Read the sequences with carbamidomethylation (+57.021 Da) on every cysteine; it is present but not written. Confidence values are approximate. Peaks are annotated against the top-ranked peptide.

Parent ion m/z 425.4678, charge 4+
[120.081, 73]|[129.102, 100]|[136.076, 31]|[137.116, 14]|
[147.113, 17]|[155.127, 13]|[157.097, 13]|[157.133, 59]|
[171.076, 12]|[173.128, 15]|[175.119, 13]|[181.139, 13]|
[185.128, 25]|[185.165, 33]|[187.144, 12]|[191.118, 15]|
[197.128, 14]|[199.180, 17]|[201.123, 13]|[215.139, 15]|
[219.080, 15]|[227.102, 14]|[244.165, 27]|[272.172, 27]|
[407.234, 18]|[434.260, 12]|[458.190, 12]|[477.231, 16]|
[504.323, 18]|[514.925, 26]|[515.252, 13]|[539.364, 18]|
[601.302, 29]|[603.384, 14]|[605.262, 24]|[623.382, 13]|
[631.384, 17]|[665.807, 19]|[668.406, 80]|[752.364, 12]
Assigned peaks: 120.08 is Imm-F, 129.10 is a_2, 147.11 is y_1, 157.10 is b_2, 244.17 is y_2, 477.23 is y_12 3+, 514.93 is y_13 3+, 601.30 is y_5, 665.81 is y_11 2+
Best match: GVIVDKDFSHPQ[+0.9840]MPK - 90%
Theoretical neutral mass: 1697.8447 Da; Mass error: -1.5 ppm; Taxon: Homo sapiens; Neutral mass: 1697.842 Da

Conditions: The specimen is from Homo sapiens. Experimental condition: material: cell lysate; treatment: SPROX oxidation in chemical denaturant. Peptides were produced with trypsin as the protease. Note that fragmentation was by HCD.